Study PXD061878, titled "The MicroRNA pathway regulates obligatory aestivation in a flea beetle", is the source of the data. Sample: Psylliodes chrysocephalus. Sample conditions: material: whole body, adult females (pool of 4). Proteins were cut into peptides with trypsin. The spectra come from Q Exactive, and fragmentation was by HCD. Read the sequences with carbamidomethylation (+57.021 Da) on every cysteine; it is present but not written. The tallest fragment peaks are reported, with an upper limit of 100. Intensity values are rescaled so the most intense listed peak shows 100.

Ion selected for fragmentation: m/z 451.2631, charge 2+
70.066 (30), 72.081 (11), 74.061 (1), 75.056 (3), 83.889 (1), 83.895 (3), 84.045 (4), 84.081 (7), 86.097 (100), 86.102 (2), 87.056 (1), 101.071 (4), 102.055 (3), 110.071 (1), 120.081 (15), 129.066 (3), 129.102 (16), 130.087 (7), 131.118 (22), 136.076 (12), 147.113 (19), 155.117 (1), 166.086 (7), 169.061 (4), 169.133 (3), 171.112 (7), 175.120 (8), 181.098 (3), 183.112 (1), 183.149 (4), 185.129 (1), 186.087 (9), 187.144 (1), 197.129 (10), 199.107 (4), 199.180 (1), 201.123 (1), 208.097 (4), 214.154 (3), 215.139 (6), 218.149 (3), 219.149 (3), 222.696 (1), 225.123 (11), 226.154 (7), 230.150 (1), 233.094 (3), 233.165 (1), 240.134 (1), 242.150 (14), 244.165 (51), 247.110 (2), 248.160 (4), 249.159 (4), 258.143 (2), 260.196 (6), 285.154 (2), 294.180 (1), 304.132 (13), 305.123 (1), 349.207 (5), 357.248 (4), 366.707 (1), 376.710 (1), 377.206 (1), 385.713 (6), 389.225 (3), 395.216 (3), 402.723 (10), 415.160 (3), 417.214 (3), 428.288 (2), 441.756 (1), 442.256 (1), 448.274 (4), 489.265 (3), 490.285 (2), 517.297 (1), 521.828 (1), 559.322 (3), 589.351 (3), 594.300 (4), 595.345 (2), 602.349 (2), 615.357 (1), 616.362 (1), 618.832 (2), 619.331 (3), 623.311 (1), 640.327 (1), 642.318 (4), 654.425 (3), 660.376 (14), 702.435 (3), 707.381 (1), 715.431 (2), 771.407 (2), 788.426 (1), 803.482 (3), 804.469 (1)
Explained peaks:
147.113 → y1 +K
244.165 → y2 +P
357.248 → y3 +I
428.288 → y4 +A
559.322 → y5 +M
660.376 → y6 +T
788.426 → y7 +Q
242.150 → b2 +LQ
129.102 → y1-18
130.087 → y1-17
226.154 → y2-18
771.407 → y7-17
385.713 → y7-18^2
225.123 → b2-17
214.154 → a2
442.256 → precursor-18^2
185.129 → int(AI)
233.094 → int(TM)
304.132 → int(TMA)
417.214 → int(TMAI)
70.066 → Imm-P
74.061 → Imm-T
84.045 → Imm-Q-17
84.081 → Imm-K-17
86.097 → Imm-L/I
101.071 → Imm-Q
Sequence: LQTMAIPK (prob. 0.99)
Molecular formula: C40H72N10O11S
Precursor error: +1.5 ppm
Share of listed intensity explained: 55%
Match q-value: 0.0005
Protein match: Congested-like trachea protein (PSYICH_LOCUS4585, A0A9P0GB69)
Location: 34-41
Species: Psylliodes chrysocephalus
Measured neutral mass: 900.512 Da
Stretches of unproven order: none